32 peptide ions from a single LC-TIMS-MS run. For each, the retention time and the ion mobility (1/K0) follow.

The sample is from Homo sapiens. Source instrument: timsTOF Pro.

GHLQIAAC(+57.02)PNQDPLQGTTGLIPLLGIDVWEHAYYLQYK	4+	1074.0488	106.0	1.032
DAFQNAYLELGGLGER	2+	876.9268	82.5	1.082
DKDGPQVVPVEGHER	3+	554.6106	26.6	0.859
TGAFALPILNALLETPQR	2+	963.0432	108.0	1.149
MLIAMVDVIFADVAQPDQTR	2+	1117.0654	108.1	1.249
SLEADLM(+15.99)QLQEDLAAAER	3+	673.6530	99.0	0.920
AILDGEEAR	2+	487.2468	29.7	0.837
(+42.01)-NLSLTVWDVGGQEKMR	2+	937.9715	59.6	1.127
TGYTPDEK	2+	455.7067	15.9	0.778
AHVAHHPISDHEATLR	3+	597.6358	16.0	0.857
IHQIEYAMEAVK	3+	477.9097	44.5	0.760
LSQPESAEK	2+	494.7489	15.4	0.811
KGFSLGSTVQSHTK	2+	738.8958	27.0	1.030
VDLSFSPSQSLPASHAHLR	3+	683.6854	52.9	0.905
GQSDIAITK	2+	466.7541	24.7	0.797
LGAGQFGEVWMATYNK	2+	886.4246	73.9	1.090
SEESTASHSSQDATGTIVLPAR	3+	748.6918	40.5	1.026
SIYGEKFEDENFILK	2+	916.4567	64.4	1.152
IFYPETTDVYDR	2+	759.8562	55.7	1.039
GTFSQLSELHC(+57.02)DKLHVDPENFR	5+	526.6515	59.8	0.847
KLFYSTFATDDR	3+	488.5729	47.9	0.807
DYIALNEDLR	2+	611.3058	58.1	0.922
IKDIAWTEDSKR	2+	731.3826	28.9	1.017
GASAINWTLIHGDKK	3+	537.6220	43.1	0.801
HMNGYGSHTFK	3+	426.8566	15.6	0.768
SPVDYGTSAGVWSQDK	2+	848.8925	49.8	1.084
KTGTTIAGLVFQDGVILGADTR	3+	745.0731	82.8	0.924
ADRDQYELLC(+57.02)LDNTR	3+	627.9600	54.5	0.849
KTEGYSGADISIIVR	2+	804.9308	52.6	1.048
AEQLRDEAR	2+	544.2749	8.2	0.859
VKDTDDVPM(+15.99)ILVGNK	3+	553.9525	47.9	0.774
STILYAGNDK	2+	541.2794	31.2	0.874